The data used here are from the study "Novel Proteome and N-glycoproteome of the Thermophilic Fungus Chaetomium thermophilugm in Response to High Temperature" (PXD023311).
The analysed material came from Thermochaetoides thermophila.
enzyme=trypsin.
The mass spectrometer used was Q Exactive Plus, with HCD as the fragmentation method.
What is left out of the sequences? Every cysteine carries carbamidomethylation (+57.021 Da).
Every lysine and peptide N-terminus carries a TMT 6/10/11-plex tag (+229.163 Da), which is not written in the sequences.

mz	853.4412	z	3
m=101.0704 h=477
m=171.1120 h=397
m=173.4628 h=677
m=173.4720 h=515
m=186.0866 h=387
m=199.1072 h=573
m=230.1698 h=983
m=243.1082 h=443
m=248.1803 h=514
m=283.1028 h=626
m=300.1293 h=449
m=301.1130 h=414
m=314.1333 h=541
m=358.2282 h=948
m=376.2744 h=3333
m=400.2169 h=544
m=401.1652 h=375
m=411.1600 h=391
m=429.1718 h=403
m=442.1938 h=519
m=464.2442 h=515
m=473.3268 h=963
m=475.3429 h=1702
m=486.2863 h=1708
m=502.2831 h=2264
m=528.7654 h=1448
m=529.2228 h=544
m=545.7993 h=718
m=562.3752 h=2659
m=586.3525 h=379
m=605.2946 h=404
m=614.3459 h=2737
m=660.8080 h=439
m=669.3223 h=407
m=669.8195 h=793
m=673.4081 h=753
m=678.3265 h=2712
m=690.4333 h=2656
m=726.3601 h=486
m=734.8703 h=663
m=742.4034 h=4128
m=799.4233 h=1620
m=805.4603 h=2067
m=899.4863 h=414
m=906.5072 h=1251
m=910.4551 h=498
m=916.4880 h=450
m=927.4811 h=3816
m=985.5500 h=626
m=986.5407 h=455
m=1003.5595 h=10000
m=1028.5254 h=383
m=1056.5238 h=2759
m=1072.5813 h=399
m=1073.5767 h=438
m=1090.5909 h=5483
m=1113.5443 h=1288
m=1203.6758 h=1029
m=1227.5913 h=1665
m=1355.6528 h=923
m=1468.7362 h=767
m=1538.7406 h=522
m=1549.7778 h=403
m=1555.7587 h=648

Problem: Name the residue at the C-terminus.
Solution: Lysine [K].

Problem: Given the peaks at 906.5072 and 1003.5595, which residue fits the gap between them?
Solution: The gap comes to 97.0523. The residue that fits is proline (P), residue mass 97.0528.

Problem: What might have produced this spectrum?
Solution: QQQQGQEGNQLSPTDQSVK
How sure: firm
Other candidates: none

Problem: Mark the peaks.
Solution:
101.0704,Q immonium
171.1120,int(PT-CO)
186.0866,int(QG)
199.1072,int(PT)
230.1698,intact tag
243.1082,int(NQ)
283.1028,int(EGN-H2O)
300.1293,int(GNQ)
301.1130,int(EGN)
314.1333,int(PTD)
358.2282,b(1)
376.2744,y(1)
401.1652,int(SPTD)
429.1718,int(QEGN)
442.1938,int(PTDQ)
475.3429,y(2)
486.2863,b(2)
502.2831,y(7)^2
529.2228,int(PTDQS)
545.7993,y(8)^2
562.3752,y(3)
586.3525,a(3)
614.3459,b(3)
673.4081,y(4)-NH3
690.4333,y(4)
742.4034,b(4)
799.4233,b(5)
805.4603,y(5)
899.4863,a(6)
906.5072,y(6)
910.4551,b(6)-NH3
927.4811,b(6)
985.5500,y(7)-H2O
986.5407,y(7)-NH3
1003.5595,y(7)
1028.5254,a(7)
1056.5238,b(7)
1072.5813,y(8)-H2O
1073.5767,y(8)-H2O iso1
1090.5909,y(8)
1113.5443,b(8)
1203.6758,y(9)
1227.5913,b(9)
1355.6528,b(10)
1468.7362,b(11)
1538.7406,b(12)-NH3
1555.7587,b(12)